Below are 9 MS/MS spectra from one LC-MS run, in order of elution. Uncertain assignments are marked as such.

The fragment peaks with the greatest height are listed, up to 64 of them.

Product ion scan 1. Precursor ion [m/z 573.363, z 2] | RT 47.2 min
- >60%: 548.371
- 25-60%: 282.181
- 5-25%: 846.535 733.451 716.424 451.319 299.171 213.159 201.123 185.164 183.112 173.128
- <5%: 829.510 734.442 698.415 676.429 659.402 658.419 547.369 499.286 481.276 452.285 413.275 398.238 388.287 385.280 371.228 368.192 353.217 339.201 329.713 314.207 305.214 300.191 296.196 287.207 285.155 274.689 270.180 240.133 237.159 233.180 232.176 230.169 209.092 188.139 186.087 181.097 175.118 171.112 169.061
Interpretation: VTVLGQPK[TMTpro]
Estimated probability: 99%
Monoisotopic mass: 1144.7140 Da | Bond coverage: 6 of 7 | Stretches of unproven order: V1-T2
Identified fragments:
LG internal	171.11
a2	173.13
b2-H2O	183.11
VL-CO internal	185.16
GQ internal	186.09
b2	201.12
VL internal	213.16
VLG internal	270.18
b3-H2O	282.18
TVL-H2O internal	296.20
LGQ internal	299.17
b3	300.19
tag ion	305.21
TVL internal	314.21
TVLG internal	371.23
a4	385.28
VLGQ internal	398.24
b4	413.28
y1	451.32
b5-H2O	452.29
y2	548.37
y3-H2O	658.42
y3-NH3	659.40
y3	676.43
y4-NH3	716.42
y4	733.45
y5-NH3	829.51
y5	846.54

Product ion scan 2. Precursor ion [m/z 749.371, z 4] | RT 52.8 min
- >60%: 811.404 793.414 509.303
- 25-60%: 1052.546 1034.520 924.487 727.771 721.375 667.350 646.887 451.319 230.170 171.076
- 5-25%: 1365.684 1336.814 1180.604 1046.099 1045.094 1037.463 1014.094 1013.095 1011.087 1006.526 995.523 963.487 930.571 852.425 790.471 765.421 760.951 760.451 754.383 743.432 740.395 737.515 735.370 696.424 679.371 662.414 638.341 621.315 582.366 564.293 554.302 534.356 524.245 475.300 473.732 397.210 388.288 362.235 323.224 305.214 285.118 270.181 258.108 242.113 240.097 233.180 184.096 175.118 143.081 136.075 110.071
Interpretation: [TMTpro]-GFP[Oxidation]GNP[Oxidation]GAP[Oxidation]GSP[Oxidation]GPAGQQGAIGSP[Oxidation]GPAGPR
Estimated probability: 65%
Other possibilities: other, probability 35%
Identified fragments:
P[Oxidation]G-CO internal	143.08
P[Oxidation]G internal	171.08
y1	175.12
P[Oxidation]GS-H2O internal	240.10
P[Oxidation]GA internal	242.11
P[Oxidation]GS internal	258.11
P[Oxidation]GN internal	285.12
tag ion	305.21
b1	362.24
b2	509.30
P[Oxidation]GPAGQ internal	524.25
y6	554.30
y7	667.35
b4	679.37
y8	754.38
a5	765.42
b5	793.41
y9	811.40
y19²⁺	852.43
y10	924.49
b7	963.49
y11	995.52
a8	1006.53
b8	1034.52
y12	1052.55
y13	1180.60
y15	1365.68

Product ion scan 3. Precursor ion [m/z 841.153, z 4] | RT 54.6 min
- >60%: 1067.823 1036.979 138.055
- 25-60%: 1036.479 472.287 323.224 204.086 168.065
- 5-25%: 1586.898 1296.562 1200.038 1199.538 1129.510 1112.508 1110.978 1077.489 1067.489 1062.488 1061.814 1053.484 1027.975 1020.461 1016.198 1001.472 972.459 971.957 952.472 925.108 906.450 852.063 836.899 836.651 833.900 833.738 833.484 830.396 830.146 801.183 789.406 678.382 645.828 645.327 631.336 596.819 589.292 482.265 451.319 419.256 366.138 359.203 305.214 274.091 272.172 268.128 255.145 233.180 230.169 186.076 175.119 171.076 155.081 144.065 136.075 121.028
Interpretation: [TMTpro]-MELERPGGN[Deamidated]EITRGGSTSYGTGSETESPR isolated at M+1
Estimated probability: 90%
Monoisotopic mass: 3359.5860 Da | Bond coverage: 11 of 28 | Taxon: Homo sapiens | Stretches of unproven order: M1-L3, P6-N9, I11-Y19, G20-T21, G22-E24, T25-E26
Identified fragments:
immonium Y	136.08
y1	175.12
y2-NH3	255.15
y2	272.17
tag ion	305.21
y3	359.20
b5²⁺	482.27
y5	589.29
b9²⁺	645.33
b9²⁺ iso1	645.83
b3	678.38
b4-H2O	789.41
b21³⁺	833.74
p-NH3⁴⁺	836.65
p-NH3⁴⁺ iso1	836.90
y25³⁺	852.06
y19²⁺	971.96
y19²⁺ iso1	972.46
b26³⁺	1001.47
y10	1020.46
y20-NH3²⁺	1027.98
y20²⁺	1036.48
y20²⁺ iso1	1036.98
y24²⁺	1199.54
y24²⁺ iso1	1200.04

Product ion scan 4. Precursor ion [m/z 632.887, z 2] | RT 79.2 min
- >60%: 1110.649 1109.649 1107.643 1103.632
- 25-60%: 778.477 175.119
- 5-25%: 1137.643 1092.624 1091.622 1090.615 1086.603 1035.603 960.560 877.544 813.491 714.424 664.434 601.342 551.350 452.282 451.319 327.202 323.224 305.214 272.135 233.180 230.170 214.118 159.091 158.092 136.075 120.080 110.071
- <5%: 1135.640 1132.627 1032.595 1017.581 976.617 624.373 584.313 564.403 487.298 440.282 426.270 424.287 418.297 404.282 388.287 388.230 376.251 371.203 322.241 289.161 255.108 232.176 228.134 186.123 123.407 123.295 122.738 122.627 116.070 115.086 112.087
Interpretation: [TMTpro]-FVINVVNR
Estimated probability: 99%
Monoisotopic mass: 1263.7624 Da | Bond coverage: 7 of 7 | Taxon: Homo sapiens | Specificity: one end was not made by the enzyme | Stretches of unproven order: none
Identified fragments:
immonium R-NH3	112.09
immonium F	120.08
y1-NH3	158.09
y1	175.12
y2-NH3	272.14
y2	289.16
tag ion	305.21
VIN internal	327.20
y3-NH3	371.20
y3	388.23
a1	424.29
VINV internal	426.27
b1	452.28
y4	487.30
b2	551.35
y5-NH3	584.31
y5	601.34
p-NH3²⁺	624.37
b3	664.43
y6	714.42
b4	778.48
y7	813.49
b5	877.54
b6	976.62

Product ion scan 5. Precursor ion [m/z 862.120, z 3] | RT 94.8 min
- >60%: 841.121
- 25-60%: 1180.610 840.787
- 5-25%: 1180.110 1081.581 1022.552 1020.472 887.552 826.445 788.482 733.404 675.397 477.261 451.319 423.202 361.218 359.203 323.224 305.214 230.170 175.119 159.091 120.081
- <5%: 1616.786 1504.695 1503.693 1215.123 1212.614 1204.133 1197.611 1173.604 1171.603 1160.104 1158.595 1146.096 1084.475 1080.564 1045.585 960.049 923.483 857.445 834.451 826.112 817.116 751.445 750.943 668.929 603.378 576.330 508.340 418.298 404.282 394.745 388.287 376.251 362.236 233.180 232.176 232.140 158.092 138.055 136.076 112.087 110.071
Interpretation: [TMTpro]-GDVVIVLTGWRPGSGFTN[Deamidated]TM[Oxidation]R
Estimated probability: 85%
Other possibilities: other, probability 15%
Monoisotopic mass: 2583.3440 Da | Bond coverage: 9 of 20 | Taxon: Homo sapiens | Stretches of unproven order: L7-R11, P12-N18, T19-M20
Identified fragments:
immonium R-NH3	112.09
immonium F	120.08
y1-NH3	158.09
immonium W	159.09
y1	175.12
tag ion	305.21
y3-CH4SO	359.20
b1	362.24
y3	423.20
b2	477.26
b3	576.33
b4	675.40
b11²⁺	750.94
b11²⁺ iso1	751.45
b5	788.48
p-CH4SO³⁺	840.79
p-CH4SO³⁺ iso1	841.12
b6	887.55
y10-CH4SO	1020.47
b18²⁺	1081.58
y10	1084.48

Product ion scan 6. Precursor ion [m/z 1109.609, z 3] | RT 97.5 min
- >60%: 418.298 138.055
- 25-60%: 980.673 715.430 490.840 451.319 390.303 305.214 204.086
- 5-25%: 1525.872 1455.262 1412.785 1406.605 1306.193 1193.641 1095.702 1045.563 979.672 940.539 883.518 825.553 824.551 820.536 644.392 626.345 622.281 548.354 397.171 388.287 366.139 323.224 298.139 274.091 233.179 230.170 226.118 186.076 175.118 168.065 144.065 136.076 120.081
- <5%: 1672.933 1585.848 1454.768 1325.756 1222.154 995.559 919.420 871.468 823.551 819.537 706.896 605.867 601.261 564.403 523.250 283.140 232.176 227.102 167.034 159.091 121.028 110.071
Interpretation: [TMTpro]-IPEAPAGPPSDFGLFLSDDDPK[TMTpro]K[TMTpro] isolated at M+1
Estimated probability: 99%
Monoisotopic mass: 3324.8063 Da | Bond coverage: 14 of 22 | Taxon: Homo sapiens | Stretches of unproven order: P2-E3, P5-A6, P8-D11, F12-L14, P21-K22
Identified fragments:
immonium F	120.08
PAG internal	226.12
PE internal	227.10
PEA internal	298.14
tag ion	305.21
a1	390.30
PPSD internal	397.17
b1	418.30
y1	451.32
y3²⁺	490.84
PEAPAG internal	523.25
y4²⁺	548.35
PPSDFG internal	601.26
y5²⁺	605.87
b3	644.39
y7²⁺	706.90
b4	715.43
b6	883.52
b7	940.54
y3	980.67
y12²⁺	995.56
y4	1095.70
y16²⁺	1193.64
y17²⁺	1222.15
y19²⁺	1306.19
y6	1325.76
y7	1412.79
y22²⁺	1454.77
y22²⁺ iso1	1455.26
y8	1525.87
y9	1672.93

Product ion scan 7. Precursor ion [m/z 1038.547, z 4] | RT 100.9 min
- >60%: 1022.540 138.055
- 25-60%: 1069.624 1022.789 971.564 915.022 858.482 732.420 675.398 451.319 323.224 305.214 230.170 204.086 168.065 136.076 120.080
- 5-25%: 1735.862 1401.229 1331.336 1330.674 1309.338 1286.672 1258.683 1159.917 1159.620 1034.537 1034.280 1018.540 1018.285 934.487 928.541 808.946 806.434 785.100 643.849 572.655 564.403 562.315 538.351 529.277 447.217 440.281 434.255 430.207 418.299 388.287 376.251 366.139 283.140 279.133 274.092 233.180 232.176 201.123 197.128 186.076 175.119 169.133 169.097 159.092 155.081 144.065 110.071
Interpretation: [TMTpro]-EQLGPVTQEFWDNLEK[TMTpro]ETEGLRQEM[Oxidation]SK[TMTpro] isolated at M+1
Estimated probability: 80%
Other possibilities: [TMTpro]-EQLGPVTQEFW[Oxidation]DNLEK[TMTpro]ETEGLRQEMSK[TMTpro] isolated at M+1, probability 10%
Taxon: Homo sapiens
Identified fragments (top candidate):
immonium F	120.08
immonium W	159.09
tag ion	305.21
b1	434.26
y1	451.32
y2	538.35
b2	562.32
b3	675.40
b4	732.42
b6	928.54

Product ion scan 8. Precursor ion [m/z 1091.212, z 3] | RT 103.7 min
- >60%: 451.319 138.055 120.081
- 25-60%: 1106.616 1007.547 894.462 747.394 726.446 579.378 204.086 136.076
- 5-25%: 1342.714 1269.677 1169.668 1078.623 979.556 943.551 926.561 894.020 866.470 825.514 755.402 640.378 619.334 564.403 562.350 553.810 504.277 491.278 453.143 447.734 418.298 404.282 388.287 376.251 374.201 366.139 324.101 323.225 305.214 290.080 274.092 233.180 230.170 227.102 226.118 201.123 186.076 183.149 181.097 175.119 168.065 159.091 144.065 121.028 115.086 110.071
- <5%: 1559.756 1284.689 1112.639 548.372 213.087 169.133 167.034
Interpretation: [TMTpro]-AN[Deamidated]QQFLVYC[Carbamidomethyl]EIDGSGN[Deamidated]GWTVFQK[TMTpro]
Estimated probability: 95%
Monoisotopic mass: 3270.6153 Da | Bond coverage: 16 of 22 | Taxon: Homo sapiens | Stretches of unproven order: C9-G15
Identified fragments:
immonium F	120.08
immonium Y	136.08
immonium W	159.09
TV internal	201.12
C[Carbamidomethyl]E internal	290.08
tag ion	305.21
YC[Carbamidomethyl] internal	324.10
b1	376.25
y1	451.32
YC[Carbamidomethyl]E internal	453.14
b2	491.28
y2-NH3	562.35
y2	579.38
b3	619.33
y3	726.45
b4	747.39
y4	825.51
a5	866.47
b5	894.46
y5	926.56
a6	979.56
b6	1007.55
a7	1078.62
b7	1106.62
y6	1112.64
y7	1169.67
b8	1269.68
y8	1284.69

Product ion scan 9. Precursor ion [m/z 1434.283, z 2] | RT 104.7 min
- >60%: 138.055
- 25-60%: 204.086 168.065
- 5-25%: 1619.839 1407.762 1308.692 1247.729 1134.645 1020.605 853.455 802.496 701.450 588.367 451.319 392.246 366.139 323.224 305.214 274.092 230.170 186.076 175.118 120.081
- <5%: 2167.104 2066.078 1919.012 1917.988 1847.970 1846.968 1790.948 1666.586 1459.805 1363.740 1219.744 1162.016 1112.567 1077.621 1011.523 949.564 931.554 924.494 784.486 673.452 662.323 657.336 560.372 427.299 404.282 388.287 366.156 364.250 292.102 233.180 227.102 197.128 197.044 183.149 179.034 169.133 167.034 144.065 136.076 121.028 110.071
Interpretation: [TMTpro]-SPVLTFAGGLPDVPVTSAPVTAFYR isolated at M+1
Estimated probability: 99%
Monoisotopic mass: 2865.5601 Da | Bond coverage: 17 of 24 | Taxon: Homo sapiens | Stretches of unproven order: P2-V3, P11-D12, P14-V15, P19-V20, T21-Y24
Identified fragments:
immonium F	120.08
immonium Y	136.08
y1	175.12
tag ion	305.21
a1	364.25
b1	392.25
a3	560.37
b3	588.37
y5	657.34
a4	673.45
b4	701.45
b5-H2O	784.49
b5	802.50
y7	853.46
y8	924.49
b6-H2O	931.55
b6	949.56
y9	1011.52
b7	1020.61
b8	1077.62
y10	1112.57
b9	1134.65
b10	1247.73
y12	1308.69
y13	1407.76
b12	1459.81
y15	1619.84
y18	1846.97
y18 iso1	1847.97
y19	1917.99

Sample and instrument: Sample from Homo sapiens. Protease for the digest: trypsin. Instrument: Orbitrap Exploris 480 (fragmentation by HCD).